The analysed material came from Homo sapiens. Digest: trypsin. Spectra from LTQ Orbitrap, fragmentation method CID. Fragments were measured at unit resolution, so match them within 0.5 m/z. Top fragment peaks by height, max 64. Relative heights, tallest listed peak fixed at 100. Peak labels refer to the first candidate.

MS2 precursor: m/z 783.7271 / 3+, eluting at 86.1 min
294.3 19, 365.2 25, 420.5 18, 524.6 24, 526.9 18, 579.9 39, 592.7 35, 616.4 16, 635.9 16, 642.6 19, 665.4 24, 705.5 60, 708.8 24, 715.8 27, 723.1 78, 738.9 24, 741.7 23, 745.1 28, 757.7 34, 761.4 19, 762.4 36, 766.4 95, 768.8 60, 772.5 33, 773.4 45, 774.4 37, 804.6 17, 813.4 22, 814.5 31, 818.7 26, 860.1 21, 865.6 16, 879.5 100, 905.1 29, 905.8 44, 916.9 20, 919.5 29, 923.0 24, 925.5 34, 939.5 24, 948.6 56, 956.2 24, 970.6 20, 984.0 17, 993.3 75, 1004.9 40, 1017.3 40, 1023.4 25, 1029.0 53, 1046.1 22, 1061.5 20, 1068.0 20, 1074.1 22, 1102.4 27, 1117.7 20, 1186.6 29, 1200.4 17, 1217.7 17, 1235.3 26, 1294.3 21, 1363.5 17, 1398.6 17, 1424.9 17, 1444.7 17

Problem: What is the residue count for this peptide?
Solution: Peptide length = 21 residues.

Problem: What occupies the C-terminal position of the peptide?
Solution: Lysine, K.

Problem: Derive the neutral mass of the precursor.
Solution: 2348.159 Da [(m/z − 1.00728) × 3].

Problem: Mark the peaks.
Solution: 294.3: y(2), 365.2: y(3), 592.7: y(5), 705.5: y(6), 818.7: y(7), 905.8: y(8), 1004.9: y(9), 1017.3: b(9), 1217.7: b(11), 1444.7: b(13), 723.1: b(13)^2, 879.5: b(16)^2, 993.3: b(18)^2, 1029.0: b(19)^2, 766.4: y(14)^2 or b(14)^2, 1102.4: b(20)^2 or y(20)-H2O^2

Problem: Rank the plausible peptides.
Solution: QDM(+15.99)PSEDVVSLQVSLINLAM(+15.99)K
Assignment confidence: confident, 99%

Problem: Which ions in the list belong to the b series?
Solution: b9, b11, b13, b16, b18 and b19.

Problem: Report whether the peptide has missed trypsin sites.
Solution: None.

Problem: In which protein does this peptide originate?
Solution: Vacuolar protein sorting-associated protein 35 (VPS35, Q96QK1), residues 340 to 360.